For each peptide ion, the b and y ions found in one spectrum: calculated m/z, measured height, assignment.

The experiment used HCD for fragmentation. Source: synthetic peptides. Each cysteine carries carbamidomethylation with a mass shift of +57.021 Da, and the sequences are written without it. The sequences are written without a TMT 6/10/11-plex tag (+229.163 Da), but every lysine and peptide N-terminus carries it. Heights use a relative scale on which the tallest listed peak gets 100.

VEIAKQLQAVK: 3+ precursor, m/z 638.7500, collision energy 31
BEGIN PEAKS
329.24 / 38 "b_1"
376.28 / 55 "y_1"
458.28 / 39 "b_2"
475.34 / 33 "y_2"
500.33 / 42 "b_5++"
546.38 / 56 "y_3"
564.36 / 92 "b_6++"
571.37 / 19 "b_3"
620.91 / 100 "b_7++"
636.92 / 27 "y_7++"
642.40 / 10 "b_4"
672.44 / 39 "y_8++"
674.44 / 65 "y_4"
684.93 / 96 "b_8++"
720.45 / 66 "b_9++"
728.98 / 50 "y_9++"
769.99 / 56 "b_10++"
787.52 / 35 "y_5"
793.51 / 92 "y_10++"
915.58 / 26 "y_6"
1240.80 / 5 "b_7"
END PEAKS

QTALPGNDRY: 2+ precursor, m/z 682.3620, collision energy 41
BEGIN PEAKS
182.08 / 4 "y_1"
338.18 / 67 "y_2"
358.23 / 53 "b_1"
453.21 / 5 "y_3"
459.28 / 51 "b_2"
530.31 / 100 "b_3"
567.25 / 2 "y_4"
591.83 / 4 "b_9++"
624.27 / 3 "y_5"
643.40 / 55 "b_4"
721.33 / 24 "y_6"
797.47 / 4 "b_6"
834.41 / 6 "y_7"
905.45 / 7 "y_8"
911.51 / 1 "b_7"
1006.50 / 12 "y_9"
1026.54 / 6 "b_8"
END PEAKS

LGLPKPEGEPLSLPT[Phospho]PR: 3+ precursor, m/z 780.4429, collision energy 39
BEGIN PEAKS
175.12 / 21 "y_1"
272.17 / 100 "y_2"
343.25 / 23 "b_1"
400.28 / 22 "b_2"
484.34 / 25 "b_5++"
513.36 / 30 "b_3"
597.39 / 15 "b_7++"
625.90 / 6 "b_8++"
690.42 / 36 "b_9++"
738.94 / 11 "b_10++"
795.49 / 14 "b_11++"
839.00 / 24 "b_12++"
895.55 / 9 "b_13++"
967.67 / 4 "b_5"
END PEAKS

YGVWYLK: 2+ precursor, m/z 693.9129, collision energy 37
BEGIN PEAKS
376.28 / 100 "y_1"
393.23 / 61 "b_1"
450.26 / 80 "b_2"
489.36 / 72 "y_2"
549.32 / 99 "b_3"
652.42 / 72 "y_3"
735.40 / 71 "b_4"
838.50 / 74 "y_4"
898.47 / 45 "b_5"
937.57 / 9 "y_5"
994.59 / 40 "y_6"
1011.55 / 22 "b_6"
END PEAKS

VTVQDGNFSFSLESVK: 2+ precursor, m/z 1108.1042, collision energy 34
BEGIN PEAKS
329.24 / 68 "b_1"
376.28 / 92 "y_1"
430.29 / 58 "b_2"
475.34 / 27 "y_2"
529.35 / 49 "b_3"
562.38 / 65 "y_3"
657.41 / 35 "b_4"
691.42 / 31 "y_4"
772.44 / 100 "b_5"
804.50 / 18 "y_5"
829.46 / 9 "b_6"
891.53 / 29 "y_6"
943.50 / 23 "b_7"
1038.60 / 20 "y_7"
1090.57 / 26 "b_8"
1125.64 / 24 "y_8"
1177.61 / 13 "b_9"
1272.70 / 11 "y_9"
1324.67 / 8 "b_10"
1386.75 / 5 "y_10"
1411.71 / 7 "b_11"
1443.77 / 46 "y_11"
1524.79 / 5 "b_12"
1558.80 / 15 "y_12"
1653.83 / 6 "b_13"
1686.85 / 8 "y_13"
1740.86 / 3 "b_14"
1886.97 / 6 "y_15"
END PEAKS

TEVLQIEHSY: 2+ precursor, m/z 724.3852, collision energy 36
BEGIN PEAKS
182.08 / 3 "y_1"
269.11 / 4 "y_2"
331.22 / 6 "b_1"
406.17 / 16 "y_3"
460.26 / 33 "b_2"
535.21 / 3 "y_4"
559.33 / 68 "b_3"
590.33 / 7 "b_8++"
633.85 / 5 "b_9++"
648.30 / 1 "y_5"
672.41 / 63 "b_4"
800.47 / 100 "b_5"
913.56 / 27 "b_6"
1042.60 / 35 "b_7"
END PEAKS

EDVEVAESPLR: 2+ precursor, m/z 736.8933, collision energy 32
BEGIN PEAKS
175.12 / 56 "y_1"
288.20 / 3 "y_2"
359.21 / 28 "b_1"
385.26 / 13 "y_3"
472.29 / 100 "y_4"
474.24 / 90 "b_2"
573.31 / 18 "b_3"
601.33 / 5 "y_5"
672.37 / 15 "y_6"
702.35 / 59 "b_4"
771.44 / 36 "y_7"
801.42 / 51 "b_5"
872.46 / 41 "b_6"
900.48 / 23 "y_8"
999.55 / 69 "y_9"
1001.50 / 79 "b_7"
1088.53 / 44 "b_8"
1114.57 / 38 "y_10"
1185.58 / 3 "b_9"
1298.67 / 15 "b_10"
END PEAKS

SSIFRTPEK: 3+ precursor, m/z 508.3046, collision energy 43
BEGIN PEAKS
301.69 / 27 "y_3++"
317.20 / 22 "b_1"
352.21 / 2 "y_4++"
376.28 / 81 "y_1"
404.23 / 79 "b_2"
410.75 / 34 "b_5++"
461.27 / 5 "b_6++"
503.80 / 4 "y_6++"
505.32 / 48 "y_2"
517.32 / 99 "b_3"
574.32 / 13 "b_8++"
602.37 / 100 "y_3"
603.86 / 9 "y_8++"
664.39 / 31 "b_4"
703.42 / 26 "y_4"
END PEAKS

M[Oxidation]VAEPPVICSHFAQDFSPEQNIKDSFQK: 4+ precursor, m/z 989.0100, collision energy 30
BEGIN PEAKS
676.35 / 50 "b_4"
733.87 / 25 "b_11++"
738.43 / 25 "y_4"
807.40 / 50 "b_12++"
842.92 / 25 "b_13++"
875.46 / 25 "y_18+++"
896.50 / 50 "y_11++"
940.02 / 25 "y_12++"
969.53 / 50 "b_7"
1013.55 / 50 "y_13++"
1071.07 / 50 "y_14++"
1135.10 / 50 "y_15++"
1170.62 / 100 "y_16++"
1244.15 / 50 "y_17++"
END PEAKS

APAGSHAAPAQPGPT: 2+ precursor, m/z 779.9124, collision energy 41
BEGIN PEAKS
217.12 / 100 "y_2"
274.14 / 39 "y_3"
301.21 / 26 "b_1"
371.19 / 54 "y_4"
398.26 / 3 "b_2"
411.23 / 72 "b_7++"
446.75 / 54 "b_8++"
469.30 / 8 "b_3"
495.27 / 4 "b_9++"
499.25 / 1 "y_5"
526.32 / 11 "b_4"
530.79 / 6 "b_10++"
594.82 / 2 "b_11++"
613.35 / 40 "b_5"
667.34 / 1 "y_7"
750.41 / 38 "b_6"
821.45 / 39 "b_7"
892.48 / 27 "b_8"
989.54 / 2 "b_9"
1060.57 / 4 "b_10"
1188.63 / 3 "b_11"
END PEAKS

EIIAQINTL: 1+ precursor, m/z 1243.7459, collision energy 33
BEGIN PEAKS
359.21 / 44 "b_1"
472.30 / 71 "b_2"
585.38 / 77 "b_3"
588.34 / 1 "y_5"
656.42 / 70 "b_4"
784.48 / 100 "b_5"
897.56 / 33 "b_6"
1011.60 / 16 "b_7"
1112.65 / 7 "b_8"
END PEAKS